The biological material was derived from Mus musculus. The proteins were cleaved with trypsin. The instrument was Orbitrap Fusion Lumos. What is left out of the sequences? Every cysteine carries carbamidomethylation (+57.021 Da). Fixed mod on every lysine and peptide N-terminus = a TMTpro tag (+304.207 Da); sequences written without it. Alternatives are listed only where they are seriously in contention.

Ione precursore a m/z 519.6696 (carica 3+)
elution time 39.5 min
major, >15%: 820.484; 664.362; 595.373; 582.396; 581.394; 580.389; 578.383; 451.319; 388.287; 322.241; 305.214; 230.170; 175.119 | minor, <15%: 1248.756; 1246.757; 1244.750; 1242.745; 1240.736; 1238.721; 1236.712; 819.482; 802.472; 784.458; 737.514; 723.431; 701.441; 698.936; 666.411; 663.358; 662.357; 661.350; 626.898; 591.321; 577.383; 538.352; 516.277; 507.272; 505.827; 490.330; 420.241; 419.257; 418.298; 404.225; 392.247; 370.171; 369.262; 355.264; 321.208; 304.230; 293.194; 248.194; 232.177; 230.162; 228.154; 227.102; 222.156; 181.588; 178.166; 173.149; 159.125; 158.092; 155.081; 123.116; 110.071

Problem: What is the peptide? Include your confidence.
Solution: KPGAGSK
Probability correct: 99%

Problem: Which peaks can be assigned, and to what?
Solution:
* 305.214 = tag ion
* 369.262 = b1(2+)
* 370.171 = int. PGAGS
* 451.319 = y1
* 538.352 = y2
* 595.373 = y3
* 666.411 = y4
* 723.431 = y5
* 737.514 = b1
* 802.472 = y6-H2O
* 820.484 = y6